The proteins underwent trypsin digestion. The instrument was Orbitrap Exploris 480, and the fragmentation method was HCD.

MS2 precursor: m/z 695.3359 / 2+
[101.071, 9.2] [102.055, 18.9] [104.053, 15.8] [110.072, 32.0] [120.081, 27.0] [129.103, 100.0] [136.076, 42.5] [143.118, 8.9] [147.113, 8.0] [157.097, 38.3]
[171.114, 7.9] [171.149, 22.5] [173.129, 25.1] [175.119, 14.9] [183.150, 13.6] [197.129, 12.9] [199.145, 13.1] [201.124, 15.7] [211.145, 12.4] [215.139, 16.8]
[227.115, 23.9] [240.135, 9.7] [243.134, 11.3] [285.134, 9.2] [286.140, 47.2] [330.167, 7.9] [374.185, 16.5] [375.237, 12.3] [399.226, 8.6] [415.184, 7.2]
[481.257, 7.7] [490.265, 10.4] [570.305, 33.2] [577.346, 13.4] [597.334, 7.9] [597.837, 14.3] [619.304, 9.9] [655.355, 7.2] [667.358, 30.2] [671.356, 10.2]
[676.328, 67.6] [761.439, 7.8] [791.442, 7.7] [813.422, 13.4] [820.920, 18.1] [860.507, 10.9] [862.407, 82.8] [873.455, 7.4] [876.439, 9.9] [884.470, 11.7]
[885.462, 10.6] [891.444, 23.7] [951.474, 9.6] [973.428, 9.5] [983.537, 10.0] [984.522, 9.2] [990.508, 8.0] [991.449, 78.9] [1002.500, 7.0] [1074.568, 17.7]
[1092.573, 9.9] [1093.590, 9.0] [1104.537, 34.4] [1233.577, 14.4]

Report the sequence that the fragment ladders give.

Neutral mass 1388.657 Da (precursor m/z 695.3359, 2+).

From the C-terminus, the y series, with water plus one proton (19.018) as its origin:
y1 175.119: +156.101 = R
y3 375.237: +200.118 = a gap that could be L/I + S, or T + V
y4 490.265: +115.028 = D
y5 619.304: +129.039 = E
y6 676.328: +57.024 = G
y7 862.407: +186.079 = W
y8 991.449: +129.042 = E
y9 1104.537: +113.088 = L/I
y10 1233.577: +129.040 = E
From: last y ion; to: whole peptide (MH+); difference: 156.09 = a gap that could be R, or G + V

b series, read from the N-terminus, starting from a proton (1.007):
b 157.097: +156.090 = a gap that could be R, or G + V
b 286.140: +129.043 = E
b 399.226: +113.086 = L/I

Reading, N- to C-terminus: {156.090}ELEWGED{200.118}R (unresolved stretches are given as masses). Leu and Ile weigh the same, so both are written L.

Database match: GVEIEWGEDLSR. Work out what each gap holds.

GV accounts for the 156.090 gap (calc. 156.090).
LS accounts for the 200.118 gap (calc. 200.116).
The whole peptide comes to 1388.657 Da, against 1388.657 measured.

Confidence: 99%
Fragment matches: 129.103 = a2, 862.407 = y7, 991.449 = y8, 676.328 = y6, 286.140 = b3, 157.097 = b2, 1104.537 = y9, 173.129 = internal LS-CO, 102.055 = imm(E), 215.139 = internal EI-CO, 201.124 = internal LS, 175.119 = y1, 1233.577 = y10, 375.237 = y3, 243.134 = internal EI, 490.265 = y4, 619.304 = y5, 399.226 = b4, 415.184 = internal GEDL